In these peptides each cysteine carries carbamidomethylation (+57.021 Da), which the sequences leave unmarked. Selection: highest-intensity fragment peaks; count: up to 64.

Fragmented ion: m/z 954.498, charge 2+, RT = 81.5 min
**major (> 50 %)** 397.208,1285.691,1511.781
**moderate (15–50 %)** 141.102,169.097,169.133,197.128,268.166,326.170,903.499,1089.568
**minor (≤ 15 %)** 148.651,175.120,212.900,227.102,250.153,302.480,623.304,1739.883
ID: APVEPEPVADGATVLTWR (fairly confident, 90%)
PTMs: none; Molecular formula: C86H134N22O27; Calculated mass: 1906.9789 Da; Matched intensity: 95%; Order taken from the database: A1-P2, P5-E6, P7-V8, A9-D10, G11-W17
Peak annotations:
| m/z | ion |
|---|---|
| 141.102 | a_2+ |
| 169.097 | b_2+ |
| 169.133 | int PV-CO |
| 175.120 | y_1+ |
| 197.128 | int PV |
| 227.102 | int EP |
| 250.153 | b_3-H2O+ |
| 268.166 | b_3+ |
| 326.170 | int PVE |
| 397.208 | b_4+ |
| 623.304 | b_6+ |
| 903.499 | y_8+ |
| 1089.568 | y_10+ |
| 1285.691 | y_12+ |
| 1511.781 | y_14+ |
| 1739.883 | y_16+ |

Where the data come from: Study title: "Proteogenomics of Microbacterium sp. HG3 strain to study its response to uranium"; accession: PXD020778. The biological source of the sample is Microbacterium sp. The study examines the proteome of Microbacterium sp. HG3 exposed to 10 µM uranyl nitrate compared with unexposed control cultures. Samples were taken 30 min, 4 h and 24 h after exposure, and spectra were searched against a protein database derived from the strain's complete genome. Recorded for this sample: strain: HG3. The protease here was trypsin. Analysis was carried out on Q Exactive HF.